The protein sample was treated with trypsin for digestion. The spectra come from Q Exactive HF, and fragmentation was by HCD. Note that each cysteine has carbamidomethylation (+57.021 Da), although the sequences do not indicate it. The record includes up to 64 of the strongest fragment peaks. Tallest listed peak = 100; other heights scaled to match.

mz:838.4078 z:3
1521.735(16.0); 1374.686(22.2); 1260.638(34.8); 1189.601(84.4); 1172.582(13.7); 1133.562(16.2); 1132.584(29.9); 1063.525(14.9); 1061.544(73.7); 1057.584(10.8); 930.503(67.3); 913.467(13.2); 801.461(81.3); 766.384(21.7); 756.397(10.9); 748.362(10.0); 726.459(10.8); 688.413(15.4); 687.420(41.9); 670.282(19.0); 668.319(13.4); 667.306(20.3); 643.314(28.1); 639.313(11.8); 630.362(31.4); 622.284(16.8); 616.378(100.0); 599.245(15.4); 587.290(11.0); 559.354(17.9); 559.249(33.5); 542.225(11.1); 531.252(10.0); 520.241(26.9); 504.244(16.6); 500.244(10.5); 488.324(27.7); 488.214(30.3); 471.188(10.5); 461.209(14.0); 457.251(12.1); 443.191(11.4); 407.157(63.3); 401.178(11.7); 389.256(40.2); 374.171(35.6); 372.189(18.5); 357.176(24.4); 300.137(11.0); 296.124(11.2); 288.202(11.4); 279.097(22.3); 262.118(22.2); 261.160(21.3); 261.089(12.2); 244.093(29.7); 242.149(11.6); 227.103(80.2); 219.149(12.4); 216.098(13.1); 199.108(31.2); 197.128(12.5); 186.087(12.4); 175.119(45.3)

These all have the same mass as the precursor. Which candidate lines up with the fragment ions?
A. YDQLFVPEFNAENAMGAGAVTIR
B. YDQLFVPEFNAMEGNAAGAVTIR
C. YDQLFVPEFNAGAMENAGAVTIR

It's C: YDQLFVPEFNAGAMENAGAVTIR.

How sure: very high
Peak labels:
175.119,y1
186.087,internal NA
197.128,internal VP
199.108,internal PE-CO
216.098,internal DQ-CO
227.103,internal PE
242.149,internal QL
244.093,internal DQ
261.089,b2-H2O
261.160,internal LF
262.118,internal FN
279.097,b2
288.202,y2
357.176,internal DQL
374.171,internal PEF
389.256,y3
407.157,b3
488.214,internal PEFN
488.324,y4
504.244,internal DQLF
520.241,b4
559.249,internal PEFNA
559.354,y5
616.378,y6
639.313,a5
667.306,b5
687.420,y7
748.362,b6-H2O
766.384,b6
801.461,y8
913.467,y9-NH3
930.503,y9
1061.544,y10
1132.584,y11
1172.582,y12-NH3
1189.601,y12
1260.638,y13
1374.686,y14
1521.735,y15